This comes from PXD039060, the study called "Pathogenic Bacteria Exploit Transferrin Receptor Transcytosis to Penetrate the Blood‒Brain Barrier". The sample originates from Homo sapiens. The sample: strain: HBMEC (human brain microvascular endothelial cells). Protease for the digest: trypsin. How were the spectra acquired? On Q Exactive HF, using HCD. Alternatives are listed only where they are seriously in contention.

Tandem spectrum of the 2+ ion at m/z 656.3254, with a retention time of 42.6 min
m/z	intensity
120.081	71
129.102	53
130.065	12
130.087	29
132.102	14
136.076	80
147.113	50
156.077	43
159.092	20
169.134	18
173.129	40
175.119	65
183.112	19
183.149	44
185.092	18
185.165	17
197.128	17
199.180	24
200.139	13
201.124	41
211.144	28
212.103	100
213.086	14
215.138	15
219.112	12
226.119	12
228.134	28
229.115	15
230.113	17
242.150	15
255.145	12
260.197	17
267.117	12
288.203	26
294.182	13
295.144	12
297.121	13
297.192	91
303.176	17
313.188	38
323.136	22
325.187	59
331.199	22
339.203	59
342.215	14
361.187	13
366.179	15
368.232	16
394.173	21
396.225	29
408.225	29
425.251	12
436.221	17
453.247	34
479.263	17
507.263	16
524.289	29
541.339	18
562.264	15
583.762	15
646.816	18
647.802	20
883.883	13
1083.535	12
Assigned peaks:
ion	m/z
imm. F	120.081
imm. Y	136.076
y1+	156.077
a2+	169.134
b2+	197.128
y2+	255.145
y5+	562.264
precursor-NH3++	647.802
Peptide matches:
1. VPSGFYVGSYVH (40%)
Precursor neutral mass: 1310.636 Da